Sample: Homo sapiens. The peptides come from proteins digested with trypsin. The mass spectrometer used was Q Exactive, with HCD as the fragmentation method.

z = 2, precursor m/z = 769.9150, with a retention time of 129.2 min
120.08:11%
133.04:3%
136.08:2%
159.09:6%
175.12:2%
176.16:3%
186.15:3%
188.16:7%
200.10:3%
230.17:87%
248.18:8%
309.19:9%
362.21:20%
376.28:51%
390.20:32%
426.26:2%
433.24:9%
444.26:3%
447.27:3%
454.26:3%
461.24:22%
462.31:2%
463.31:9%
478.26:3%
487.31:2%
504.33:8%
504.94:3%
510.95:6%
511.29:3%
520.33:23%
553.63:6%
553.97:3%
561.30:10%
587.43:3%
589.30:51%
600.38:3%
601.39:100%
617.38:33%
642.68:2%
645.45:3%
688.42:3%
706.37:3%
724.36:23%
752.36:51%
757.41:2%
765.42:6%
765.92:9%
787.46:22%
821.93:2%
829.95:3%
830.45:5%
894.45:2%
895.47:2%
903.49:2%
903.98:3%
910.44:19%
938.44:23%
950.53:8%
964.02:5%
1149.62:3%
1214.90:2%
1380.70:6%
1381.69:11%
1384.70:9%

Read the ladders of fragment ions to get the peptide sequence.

With m/z 769.9150 and charge 2+, the precursor has a neutral mass of 1537.815 Da.

y ladder as read from the C-terminus, with water plus a proton (19.018) as the base:
y1 376.28: +357.26 = K(+229.16)
y2 504.33: +128.05 = Q
y3 601.39: +97.06 = P
y4 787.46: +186.07 = W
y5 950.53: +163.07 = Y
y7 1149.62: +199.09 = maybe A + Q; order not shown
From the last y ion to the intact peptide (MH+): 389.20 = C(+57.02) with the terminal +229.16

The b series goes from the N-terminus, and its starting value is a proton (1.007):
b1 390.20: +389.19 = C(+57.02) with the terminal +229.16
b2 461.24: +71.04 = A
b3 589.30: +128.06 = Q
b4 752.36: +163.06 = Y
b5 938.44: +186.08 = W
From the last b ion to the whole peptide (MH+, less water): 582.37 = residues left unassigned

Sequence matched: (+229.16)-C(+57.02)AQYWPQK(+229.16) (theoretical mass 1537.812 Da).

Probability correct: 99%
Peak labels: 376.28 is y1+, 504.33 is y2+, 601.39 is y3+, 787.46 is y4+, 950.53 is y5+, 1149.62 is y7+, 390.20 is b1+, 461.24 is b2+, 589.30 is b3+, 752.36 is b4+, 938.44 is b5+, 487.31 is y2-NH3+, 362.21 is a1+, 433.24 is a2+, 561.30 is a3+, 724.36 is a4+, 910.44 is a5+, 200.10 is int(AQ), 133.04 is imm. C(cam), 136.08 is imm. Y, 159.09 is imm. W, 230.17 is intact tag